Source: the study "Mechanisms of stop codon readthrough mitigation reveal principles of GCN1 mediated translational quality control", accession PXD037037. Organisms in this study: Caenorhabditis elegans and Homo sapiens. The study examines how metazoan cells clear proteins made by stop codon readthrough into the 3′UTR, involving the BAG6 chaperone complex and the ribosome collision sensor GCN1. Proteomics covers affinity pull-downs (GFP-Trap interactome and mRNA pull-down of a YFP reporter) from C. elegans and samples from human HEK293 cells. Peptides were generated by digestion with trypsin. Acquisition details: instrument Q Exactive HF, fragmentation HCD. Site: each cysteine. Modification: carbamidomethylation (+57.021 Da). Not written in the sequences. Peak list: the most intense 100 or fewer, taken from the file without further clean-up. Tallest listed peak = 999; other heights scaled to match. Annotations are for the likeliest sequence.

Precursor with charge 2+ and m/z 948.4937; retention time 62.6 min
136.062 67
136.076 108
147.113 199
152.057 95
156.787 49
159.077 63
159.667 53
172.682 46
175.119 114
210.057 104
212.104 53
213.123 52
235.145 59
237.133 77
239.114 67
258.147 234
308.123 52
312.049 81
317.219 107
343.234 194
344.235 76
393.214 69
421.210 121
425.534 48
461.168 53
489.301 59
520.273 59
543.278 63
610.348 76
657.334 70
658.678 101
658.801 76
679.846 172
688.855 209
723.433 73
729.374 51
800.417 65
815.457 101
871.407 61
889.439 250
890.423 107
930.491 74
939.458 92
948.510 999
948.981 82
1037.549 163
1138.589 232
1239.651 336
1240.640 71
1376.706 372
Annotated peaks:
  175.119 y1 +R
  610.348 y6
  723.433 y7 +L
  1037.549 y10 +GQE
  1138.589 y11 +T
  1239.651 y12 +T
  1376.706 y13 +H
  688.855 y13++
  159.077 b2 +TG
  258.147 b3 +V
  421.210 b4 +Y
  520.273 b5 +V
  657.334 b6 +H
  679.846 y13-H2O++
  729.374 y14-H2O++
  889.439 y17-NH3++
  393.214 a4
  237.133 internal VH
  239.114 internal HT
  136.076 Imm-Y
Candidate: TGVYVHTTGQELGGHAIR - 0.99
Modified residues: none; Theoretical neutral mass: 1894.9650 Da; Explained intensity: 47%; Bond coverage: 10 of 17; From protein: Cathepsin B-like cysteine proteinase 4 (cpr-4, P43508); Protein positions: 267-284; Protein's organism: Caenorhabditis elegans; Precursor neutral mass: 1894.973 Da; Residues the ladder does not order: T1-G2, G9-E11, G13-I17